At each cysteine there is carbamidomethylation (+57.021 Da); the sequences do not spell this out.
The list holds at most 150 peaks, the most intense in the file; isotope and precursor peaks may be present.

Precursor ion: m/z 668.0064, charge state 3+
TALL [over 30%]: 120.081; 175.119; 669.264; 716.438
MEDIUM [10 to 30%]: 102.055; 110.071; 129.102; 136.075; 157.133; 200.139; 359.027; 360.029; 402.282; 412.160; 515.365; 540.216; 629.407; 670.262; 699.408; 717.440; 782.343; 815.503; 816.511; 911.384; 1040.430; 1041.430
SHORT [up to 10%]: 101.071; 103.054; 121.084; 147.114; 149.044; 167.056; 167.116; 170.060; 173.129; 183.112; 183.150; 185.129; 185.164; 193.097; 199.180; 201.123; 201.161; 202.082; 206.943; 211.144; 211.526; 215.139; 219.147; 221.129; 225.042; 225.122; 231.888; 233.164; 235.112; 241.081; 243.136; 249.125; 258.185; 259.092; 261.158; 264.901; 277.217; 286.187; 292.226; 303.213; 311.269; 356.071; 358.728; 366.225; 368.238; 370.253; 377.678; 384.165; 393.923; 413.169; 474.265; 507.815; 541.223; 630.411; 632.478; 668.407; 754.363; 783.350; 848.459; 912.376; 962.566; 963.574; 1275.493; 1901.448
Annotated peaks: 175.119 = y1; 303.213 = y2; 402.282 = y3; 515.365 = y4; 258.185 = y4 2+; 629.407 = y5; 716.438 = y6; 358.728 = y6 2+; 815.503 = y7; 962.566 = y8; 412.160 = b3; 540.216 = b4; 782.343 = b6; 911.384 = b7; 1040.430 = b8; 286.187 = y2-NH3; 699.408 = y6-NH3; 384.165 = a3; 202.082 = internal SN; 241.081 = internal EE-H2O; 259.092 = internal EE; 101.071 = imm(Q); 102.055 = imm(E); 110.071 = imm(H); 120.081 = imm(F); 136.075 = imm(Y); 121.084 = imm(F) 13C; 541.223 = b4 13C; 630.411 = y5 13C; 717.440 = y6 13C; 783.350 = b6 13C; 816.511 = y7 13C; 963.574 = y8 13C; 1041.430 = b8 13C
Call: (pyro)-QYHQEIEEFVSNLVKR (0.99)
Theoretical neutral mass: 2000.9956 Da; Precursor mass error: +0.9 ppm; Intensity explained: 62%; Bond coverage: 12 of 15; From protein: Zinc finger CCHC domain-containing protein 8 (ZCCHC8, Q6NZY4); Location: 107-122; Measured neutral mass: 2000.997 Da; Order taken from the database: Q1-H3, E5-I6

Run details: The material is from Homo sapiens. Conditions of this sample: strain: primary human umbilical vein endothelial cells (HUVEC); material: cells; extract: nuclear protein fraction; treatment: untreated control; method: Q Exactive, data-dependent label-free. Digested with trypsin. The technique used to fragment the peptides was HCD.